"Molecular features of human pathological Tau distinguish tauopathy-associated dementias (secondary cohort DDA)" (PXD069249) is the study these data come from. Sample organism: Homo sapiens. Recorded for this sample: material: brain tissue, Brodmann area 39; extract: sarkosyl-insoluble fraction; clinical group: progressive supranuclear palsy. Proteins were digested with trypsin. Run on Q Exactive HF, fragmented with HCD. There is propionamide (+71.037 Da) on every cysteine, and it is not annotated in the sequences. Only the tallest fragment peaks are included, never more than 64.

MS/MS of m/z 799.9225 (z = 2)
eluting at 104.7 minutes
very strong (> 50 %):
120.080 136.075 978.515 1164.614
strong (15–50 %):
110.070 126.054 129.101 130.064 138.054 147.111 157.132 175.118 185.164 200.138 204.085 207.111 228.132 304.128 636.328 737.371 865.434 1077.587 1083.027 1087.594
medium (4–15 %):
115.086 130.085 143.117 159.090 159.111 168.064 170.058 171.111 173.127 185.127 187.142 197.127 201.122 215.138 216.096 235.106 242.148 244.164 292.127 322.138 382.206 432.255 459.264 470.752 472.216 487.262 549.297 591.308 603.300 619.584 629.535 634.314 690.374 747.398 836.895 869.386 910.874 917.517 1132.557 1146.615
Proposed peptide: SSFISVLQTSSSSLR, 99%
Elemental formula: C68H115N19O25
Monoisotopic mass: 1597.8312 Da
Share of listed intensity explained: 39%
Protein match: CD82 antigen (CD82, P27701)
Taxon: Homo sapiens
Explained peaks: 120.080 -> immonium F, 175.118 -> y1, 304.128 -> b3-18, 322.138 -> b3, 549.297 -> y5, 636.328 -> y6, 737.371 -> y7, 747.398 -> y14-18^2, 865.434 -> y8, 978.515 -> y9, 1077.587 -> y10, 1146.615 -> y11-18, 1164.614 -> y11